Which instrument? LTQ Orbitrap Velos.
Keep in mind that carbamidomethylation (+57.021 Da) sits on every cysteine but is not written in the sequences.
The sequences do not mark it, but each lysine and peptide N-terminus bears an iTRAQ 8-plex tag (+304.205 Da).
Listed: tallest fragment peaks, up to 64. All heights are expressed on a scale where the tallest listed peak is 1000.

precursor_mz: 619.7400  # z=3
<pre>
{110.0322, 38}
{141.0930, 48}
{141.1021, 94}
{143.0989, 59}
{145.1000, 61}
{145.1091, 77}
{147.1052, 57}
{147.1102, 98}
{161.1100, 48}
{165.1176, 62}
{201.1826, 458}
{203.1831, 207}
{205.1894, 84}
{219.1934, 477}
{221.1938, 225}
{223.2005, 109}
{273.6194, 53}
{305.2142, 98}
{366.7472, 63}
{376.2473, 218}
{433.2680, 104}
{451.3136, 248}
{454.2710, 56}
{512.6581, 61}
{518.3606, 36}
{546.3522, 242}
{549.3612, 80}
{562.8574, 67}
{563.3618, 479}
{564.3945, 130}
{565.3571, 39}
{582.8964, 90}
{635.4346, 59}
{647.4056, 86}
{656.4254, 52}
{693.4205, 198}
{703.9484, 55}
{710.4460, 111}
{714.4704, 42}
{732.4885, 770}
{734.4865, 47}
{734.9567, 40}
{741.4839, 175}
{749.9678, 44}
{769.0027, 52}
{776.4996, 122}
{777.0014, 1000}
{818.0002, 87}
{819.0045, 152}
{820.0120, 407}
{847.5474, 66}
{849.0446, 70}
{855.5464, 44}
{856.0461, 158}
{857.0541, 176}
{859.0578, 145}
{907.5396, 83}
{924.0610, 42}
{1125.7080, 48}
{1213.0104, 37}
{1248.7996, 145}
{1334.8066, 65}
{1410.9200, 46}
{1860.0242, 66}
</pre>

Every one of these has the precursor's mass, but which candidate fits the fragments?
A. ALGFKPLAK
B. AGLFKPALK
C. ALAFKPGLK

Option B, AGLFKPALK.

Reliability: confident
Peak identities: 732.4885 is y4 | 563.3618 is b5 2+ | 451.3136 is y1 | 546.3522 is b3 | 376.2473 is b1 | 693.4205 is b4 | 741.4839 is y8 2+ | 564.3945 is y2 | 433.2680 is b2 | 305.2142 is intact tag | 582.8964 is y5 2+ | 647.4056 is b7 2+ | 366.7472 is y4 2+ | 635.4346 is y3 | 703.9484 is b8 2+ | 656.4254 is y6 2+ | 1125.7080 is b5 | 714.4704 is y4-H2O | 518.3606 is a3